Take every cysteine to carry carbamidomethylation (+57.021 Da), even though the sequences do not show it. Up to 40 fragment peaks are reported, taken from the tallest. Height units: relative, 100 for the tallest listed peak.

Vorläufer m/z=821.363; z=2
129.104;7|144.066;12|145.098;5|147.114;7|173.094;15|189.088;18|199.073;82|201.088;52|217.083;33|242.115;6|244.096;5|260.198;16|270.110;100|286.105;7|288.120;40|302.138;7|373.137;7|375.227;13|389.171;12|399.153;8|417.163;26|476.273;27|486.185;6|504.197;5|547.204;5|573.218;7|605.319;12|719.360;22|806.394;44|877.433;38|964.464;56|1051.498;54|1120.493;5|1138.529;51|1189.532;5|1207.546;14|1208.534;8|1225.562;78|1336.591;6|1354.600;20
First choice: DTAESSSSASNETDLK (prob. 99%)
PTMs: none
Chemical formula: C63H104N18O33
Backbone bonds with an ion: 14 of 15
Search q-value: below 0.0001
Neutral mass: 1640.711 Da
Ion assignments: y1-18 = 129.104 | int TA-28 = 145.098 | y1 = 147.114 | int TA = 173.094 | a2 = 189.088 | b2-18 = 199.073 | int AE = 201.088 | b2 = 217.083 | int NE = 244.096 | y2 = 260.198 | b3-18 = 270.110 | b3 = 288.120 | int TAE = 302.138 | y3 = 375.227 | a4 = 389.171 | b4-18 = 399.153 | b4 = 417.163 | y4 = 476.273 | b5-18 = 486.185 | b5 = 504.197 | b6-18 = 573.218 | y5 = 605.319 | y6 = 719.360 | y7 = 806.394 | y8 = 877.433 | y9 = 964.464 | y10 = 1051.498 | y11 = 1138.529 | y12-18 = 1207.546 | y12-17 = 1208.534 | y12 = 1225.562 | y13-18 = 1336.591 | y13 = 1354.600

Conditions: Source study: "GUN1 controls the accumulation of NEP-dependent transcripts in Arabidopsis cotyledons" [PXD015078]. In terms of species, the sample is from Arabidopsis thaliana. The sample: strain: Col-0; genotype: wild type; material: seedlings (cotyledons); treatment: lincomycin; time: 6 days after sowing; extract: soluble protein fraction. Cleavage enzyme: trypsin. The data come from Q Exactive.